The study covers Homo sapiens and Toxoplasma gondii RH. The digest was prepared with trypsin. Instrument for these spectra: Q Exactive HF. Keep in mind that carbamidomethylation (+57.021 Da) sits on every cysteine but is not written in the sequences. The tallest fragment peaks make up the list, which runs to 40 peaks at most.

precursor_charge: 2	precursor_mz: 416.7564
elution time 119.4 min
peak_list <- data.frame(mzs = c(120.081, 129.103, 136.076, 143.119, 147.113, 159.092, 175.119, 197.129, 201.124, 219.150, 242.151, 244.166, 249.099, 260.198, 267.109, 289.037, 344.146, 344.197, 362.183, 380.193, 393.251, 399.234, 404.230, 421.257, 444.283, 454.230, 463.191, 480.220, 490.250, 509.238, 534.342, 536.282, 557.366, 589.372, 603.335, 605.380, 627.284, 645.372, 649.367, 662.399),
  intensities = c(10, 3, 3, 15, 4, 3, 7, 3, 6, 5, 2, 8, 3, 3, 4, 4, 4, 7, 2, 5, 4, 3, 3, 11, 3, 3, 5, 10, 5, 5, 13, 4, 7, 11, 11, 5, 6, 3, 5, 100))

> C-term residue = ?
Arginine, i.e. R.

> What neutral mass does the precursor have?
831.498 Da, calculated as (m/z − 1.00728) × 2.

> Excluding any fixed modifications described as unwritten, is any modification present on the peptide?
No reportable modification.

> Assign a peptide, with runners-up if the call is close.
- GIGALFVR: near certain, 99%

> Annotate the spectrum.
175.12 y1
421.26 y3
534.34 y4
605.38 y5
662.40 y6
404.23 y3-NH3
645.37 y6-NH3
143.12 a2
242.15 internal-IGA
120.08 imm. F